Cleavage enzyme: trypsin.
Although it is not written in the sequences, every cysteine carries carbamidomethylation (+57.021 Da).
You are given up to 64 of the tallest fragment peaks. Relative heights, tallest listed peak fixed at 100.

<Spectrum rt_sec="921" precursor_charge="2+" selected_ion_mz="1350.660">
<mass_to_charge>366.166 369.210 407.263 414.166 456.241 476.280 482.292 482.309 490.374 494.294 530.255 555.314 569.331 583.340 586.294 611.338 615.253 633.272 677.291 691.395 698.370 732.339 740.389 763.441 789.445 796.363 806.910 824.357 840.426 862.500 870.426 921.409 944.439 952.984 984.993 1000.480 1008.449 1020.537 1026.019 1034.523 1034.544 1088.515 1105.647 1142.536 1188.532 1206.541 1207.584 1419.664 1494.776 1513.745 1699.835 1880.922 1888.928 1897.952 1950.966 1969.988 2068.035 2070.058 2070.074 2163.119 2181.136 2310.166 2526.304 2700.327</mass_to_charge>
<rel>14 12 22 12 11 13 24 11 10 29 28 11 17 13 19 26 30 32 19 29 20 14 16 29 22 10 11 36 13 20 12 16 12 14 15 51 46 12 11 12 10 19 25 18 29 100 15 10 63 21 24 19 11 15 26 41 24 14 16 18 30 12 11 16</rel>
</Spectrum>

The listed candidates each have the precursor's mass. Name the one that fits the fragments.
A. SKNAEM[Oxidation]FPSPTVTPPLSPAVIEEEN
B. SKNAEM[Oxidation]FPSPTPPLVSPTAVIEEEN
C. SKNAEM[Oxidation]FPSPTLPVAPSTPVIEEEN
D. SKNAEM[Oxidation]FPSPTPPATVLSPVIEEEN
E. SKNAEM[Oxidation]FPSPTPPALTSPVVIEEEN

(B)
b and y ions that find a matching peak: 15 for A, 19 for B, 14 for C, 14 for D and 14 for E.

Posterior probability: 99%
Fragment annotation: int PTAV at 369.210; int PPLV at 407.263; int PPLVS at 494.294; b5 at 530.255; int PTAVIE at 611.338; y5-H2O at 615.253; y5 at 633.272; b6 at 677.291; y6 at 732.339; a7 at 796.363; b15²⁺ at 806.910; b7 at 824.357; b8 at 921.409; b19²⁺ at 984.993; b9 at 1008.449; b20-NH3²⁺ at 1026.019; b20²⁺ at 1034.523; y10 at 1088.515; b11-H2O at 1188.532; b11 at 1206.541; y14 at 1494.776; b14 at 1513.745; b16 at 1699.835; b18-NH3 at 1880.922; b18 at 1897.952; b19-H2O at 1950.966; b20 at 2068.035; b21-H2O at 2163.119; b21 at 2181.136; b22 at 2310.166